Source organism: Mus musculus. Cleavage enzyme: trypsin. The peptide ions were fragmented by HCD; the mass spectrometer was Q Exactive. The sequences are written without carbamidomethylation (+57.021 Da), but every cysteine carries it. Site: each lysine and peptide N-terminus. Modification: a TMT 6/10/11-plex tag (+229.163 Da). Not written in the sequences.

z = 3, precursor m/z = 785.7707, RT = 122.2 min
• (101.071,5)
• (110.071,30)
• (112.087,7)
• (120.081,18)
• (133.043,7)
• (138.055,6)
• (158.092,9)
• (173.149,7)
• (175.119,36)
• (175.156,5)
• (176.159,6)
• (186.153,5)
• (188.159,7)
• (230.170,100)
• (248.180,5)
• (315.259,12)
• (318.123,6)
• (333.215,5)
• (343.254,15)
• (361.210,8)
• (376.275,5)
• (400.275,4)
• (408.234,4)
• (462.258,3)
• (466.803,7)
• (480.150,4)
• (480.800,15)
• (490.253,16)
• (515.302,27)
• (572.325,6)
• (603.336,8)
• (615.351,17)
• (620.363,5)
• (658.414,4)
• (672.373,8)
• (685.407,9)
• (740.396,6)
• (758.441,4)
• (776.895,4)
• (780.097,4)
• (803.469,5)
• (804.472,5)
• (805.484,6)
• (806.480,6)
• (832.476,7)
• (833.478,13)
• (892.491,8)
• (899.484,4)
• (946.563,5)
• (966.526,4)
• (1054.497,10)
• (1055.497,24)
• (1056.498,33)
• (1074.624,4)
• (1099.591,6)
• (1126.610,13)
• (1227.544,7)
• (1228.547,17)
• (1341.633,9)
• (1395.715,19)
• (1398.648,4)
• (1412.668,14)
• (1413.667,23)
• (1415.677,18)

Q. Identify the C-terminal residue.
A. Arginine, R.

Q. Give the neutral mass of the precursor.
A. Applying (m/z − 1.00728) × 3 yields 2354.290 Da.

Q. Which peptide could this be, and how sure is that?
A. MELKPGDNLNVNFHLR
Certainty: confident

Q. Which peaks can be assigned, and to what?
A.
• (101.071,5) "?"
• (110.071,30) "Imm-H"
• (112.087,7) "Imm-R-NH3"
• (120.081,18) "Imm-F"
• (133.043,7) "?"
• (138.055,6) "?"
• (158.092,9) "y1-NH3"
• (173.149,7) "?"
• (175.119,36) "y1"
• (175.156,5) "?"
• (176.159,6) "?"
• (186.153,5) "?"
• (188.159,7) "?"
• (230.170,100) "intact tag"
• (248.180,5) "?"
• (315.259,12) "?"
• (318.123,6) "?"
• (333.215,5) "a1"
• (343.254,15) "?"
• (361.210,8) "b1"
• (376.275,5) "?"
• (400.275,4) "?"
• (408.234,4) "y3-NH3"
• (462.258,3) "a2"
• (466.803,7) "?"
• (480.150,4) "?"
• (480.800,15) "b4^2"
• (490.253,16) "b2"
• (515.302,27) "?"
• (572.325,6) "y4"
• (603.336,8) "b3"
• (615.351,17) "b7^2"
• (620.363,5) "?"
• (658.414,4) "?"
• (672.373,8) "b8^2"
• (685.407,9) "?"
• (740.396,6) "?"
• (758.441,4) "?"
• (776.895,4) "?"
• (780.097,4) "p-NH3^3"
• (803.469,5) "?"
• (804.472,5) "?"
• (805.484,6) "?"
• (806.480,6) "?"
• (832.476,7) "?"
• (833.478,13) "?"
• (892.491,8) "b12^2"
• (899.484,4) "y7"
• (946.563,5) "?"
• (966.526,4) "?"
• (1054.497,10) "?"
• (1055.497,24) "?"
• (1056.498,33) "?"
• (1074.624,4) "?"
• (1099.591,6) "?"
• (1126.610,13) "y9"
• (1227.544,7) "?"
• (1228.547,17) "?"
• (1341.633,9) "?"
• (1395.715,19) "y12"
• (1398.648,4) "?"
• (1412.668,14) "?"
• (1413.667,23) "?"
• (1415.677,18) "?"

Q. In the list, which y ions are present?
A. y1, y4, y7, y9 and y12.

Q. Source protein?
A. Complement C3 (C3, P01027), residues 463 to 478.